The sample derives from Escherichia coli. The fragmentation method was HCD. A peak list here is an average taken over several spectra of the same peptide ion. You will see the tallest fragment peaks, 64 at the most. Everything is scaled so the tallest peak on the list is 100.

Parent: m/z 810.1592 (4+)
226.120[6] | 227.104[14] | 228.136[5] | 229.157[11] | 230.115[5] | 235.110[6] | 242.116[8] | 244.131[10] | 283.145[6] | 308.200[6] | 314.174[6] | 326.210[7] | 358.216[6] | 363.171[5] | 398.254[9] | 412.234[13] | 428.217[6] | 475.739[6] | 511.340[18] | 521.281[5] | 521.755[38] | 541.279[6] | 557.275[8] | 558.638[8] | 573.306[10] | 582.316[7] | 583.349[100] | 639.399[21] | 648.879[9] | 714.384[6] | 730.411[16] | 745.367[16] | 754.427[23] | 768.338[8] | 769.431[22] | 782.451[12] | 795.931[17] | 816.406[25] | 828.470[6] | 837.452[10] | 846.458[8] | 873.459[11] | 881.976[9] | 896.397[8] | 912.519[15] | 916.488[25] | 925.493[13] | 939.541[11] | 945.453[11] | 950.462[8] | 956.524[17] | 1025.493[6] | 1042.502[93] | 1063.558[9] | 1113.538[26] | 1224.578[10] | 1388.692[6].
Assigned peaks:
ion	m/z
int PE	227.104
int SF	235.110
int PIF	358.216
int SFQ	363.171
b4	398.254
y3	412.234
int AIQN(+0.98)	428.217
b5	511.340
int PIFY	521.281
y9++	521.755
y4	541.279
y10++	557.275
b6	639.399
b12++	648.879
b13++	730.411
y6	745.367
b7	754.427
b14++	795.931
y7	816.406
b15-H2O++	837.452
b15++	846.458
b16-NH3++	873.459
b16++	881.976
b17-H2O++	916.488
b17++	925.493
b9	939.541
y8	945.453
y9	1042.502
y10	1113.538
y11-NH3	1224.578
Proposed sequence: RVAAIQN(+0.98)GKPIFYMTASFQAPEAGFEHQK
Confidence: 99%
Could also be: none
Molecular formula: C147H221N39O42S; Explained intensity: 60%; Bonds covered: 18 of 28; Protein: Acyl-CoA thioesterase 2 (tesB, P0AGG2)